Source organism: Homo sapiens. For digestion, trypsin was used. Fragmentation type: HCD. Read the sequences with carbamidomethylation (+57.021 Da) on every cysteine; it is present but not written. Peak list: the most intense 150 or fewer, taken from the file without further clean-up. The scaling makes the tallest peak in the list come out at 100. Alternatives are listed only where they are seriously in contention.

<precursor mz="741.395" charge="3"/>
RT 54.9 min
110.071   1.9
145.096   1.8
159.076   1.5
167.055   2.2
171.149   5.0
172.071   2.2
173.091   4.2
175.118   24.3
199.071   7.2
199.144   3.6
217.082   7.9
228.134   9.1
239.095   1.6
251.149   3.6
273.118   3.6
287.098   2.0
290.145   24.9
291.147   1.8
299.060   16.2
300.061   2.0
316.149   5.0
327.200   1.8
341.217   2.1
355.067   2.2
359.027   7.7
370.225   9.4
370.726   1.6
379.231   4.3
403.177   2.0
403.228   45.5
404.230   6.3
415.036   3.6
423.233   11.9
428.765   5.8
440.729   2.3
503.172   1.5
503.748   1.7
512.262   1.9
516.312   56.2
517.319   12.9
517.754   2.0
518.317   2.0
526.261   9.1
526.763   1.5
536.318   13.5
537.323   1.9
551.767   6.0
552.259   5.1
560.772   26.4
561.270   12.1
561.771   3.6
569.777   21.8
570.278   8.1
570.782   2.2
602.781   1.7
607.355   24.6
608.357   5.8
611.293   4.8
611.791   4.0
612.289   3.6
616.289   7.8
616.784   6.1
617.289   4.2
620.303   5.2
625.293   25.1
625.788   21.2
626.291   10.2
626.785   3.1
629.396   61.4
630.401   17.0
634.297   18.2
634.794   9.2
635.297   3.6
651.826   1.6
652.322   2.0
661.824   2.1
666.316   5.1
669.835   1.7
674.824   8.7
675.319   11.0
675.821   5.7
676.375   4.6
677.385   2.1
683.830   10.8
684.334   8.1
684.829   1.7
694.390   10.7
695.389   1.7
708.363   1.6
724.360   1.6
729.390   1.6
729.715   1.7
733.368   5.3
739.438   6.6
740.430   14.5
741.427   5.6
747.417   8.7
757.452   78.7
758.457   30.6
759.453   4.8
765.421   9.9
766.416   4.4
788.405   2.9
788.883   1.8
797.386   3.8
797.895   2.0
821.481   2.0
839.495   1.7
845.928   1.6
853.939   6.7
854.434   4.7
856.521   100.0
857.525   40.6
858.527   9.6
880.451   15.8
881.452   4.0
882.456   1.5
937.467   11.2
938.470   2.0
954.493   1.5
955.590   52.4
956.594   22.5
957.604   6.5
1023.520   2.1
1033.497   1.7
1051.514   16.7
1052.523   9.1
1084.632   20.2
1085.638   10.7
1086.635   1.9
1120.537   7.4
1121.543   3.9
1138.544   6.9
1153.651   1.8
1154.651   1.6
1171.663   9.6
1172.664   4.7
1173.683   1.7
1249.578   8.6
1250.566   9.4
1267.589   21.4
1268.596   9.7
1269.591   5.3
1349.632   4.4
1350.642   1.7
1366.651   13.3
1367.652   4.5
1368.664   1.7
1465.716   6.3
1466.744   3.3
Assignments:
y1 175.118
y2 290.145
y3 403.228
y4 516.312
y5 629.396
y6 757.452
y6^2 379.231
y7 856.521
y7^2 428.765
y8 955.590
y9 1084.632
y10 1171.663
b2 173.091
b4 423.233
b5 536.318
b6 607.355
b7 694.390
b8 765.421
b9 880.451
b9^2 440.729
b10 937.467
b11 1051.514
b11^2 526.261
b12 1138.544
b12^2 569.777
b13 1267.589
b13^2 634.297
b14 1366.651
b14^2 683.830
b15 1465.716
b15^2 733.368
b16^2 797.386
b17^2 853.939
y2-17 273.118
y6-18 739.438
y6-18^2 370.225
y7-17 839.495
y10-18 1153.651
b7-18 676.375
b8-18 747.417
b11-18 1033.497
b12-18 1120.537
b12-18^2 560.772
b13-18 1249.578
b13-17 1250.566
b13-18^2 625.293
b14-17 1349.632
b14-18^2 674.824
b14-17^2 675.319
b15-18^2 724.360
b16-17^2 788.883
a2 145.096
a11 1023.520
int. AS 159.076
int. VV-28 171.149
int. GN 172.071
int. SE-18 199.071
int. VV 199.144
int. SE 217.082
int. VQ 228.134
int. LH 251.149
int. N(deam)GN 287.098
int. SEV 316.149
int. VVQ 327.200
int. VQL 341.217
imm H 110.071
y2 13C 291.147
y6-18^2 13C 370.726
y3 13C 404.230
y4 13C 517.319
y4 13C2 518.317
b11^2 13C 526.763
b5 13C 537.323
b12-18^2 13C 561.270
b12-18^2 13C2 561.771
b12^2 13C 570.278
b12^2 13C2 570.782
b6 13C 608.357
y5 13C 630.401
b13^2 13C 634.794
b13^2 13C2 635.297
b14-17^2 13C 675.821
b14^2 13C 684.334
b14^2 13C2 684.829
b7 13C 695.389
y6 13C 758.457
y6 13C2 759.453
b16^2 13C 797.895
b17^2 13C 854.434
y7 13C 857.525
y7 13C2 858.527
b9 13C 881.452
b9 13C2 882.456
b10 13C 938.470
y8 13C 956.594
y8 13C2 957.604
b11 13C 1052.523
y9 13C 1085.638
y9 13C2 1086.635
b12-18 13C 1121.543
y10-18 13C 1154.651
y10 13C 1172.664
b13 13C 1268.596
b13 13C2 1269.591
b14-17 13C 1350.642
b14 13C 1367.652
b14 13C2 1368.664
Match: TALHLASAN(deam)GNSEVVQLLLDR
Assignment confidence: near certain, 99%
Mods: deamidation on N9
Elemental formula: C95H160N28O33
Cleavages seen: 18 of 20
Order not fixed by the main ion series: T1-A2, L3-H4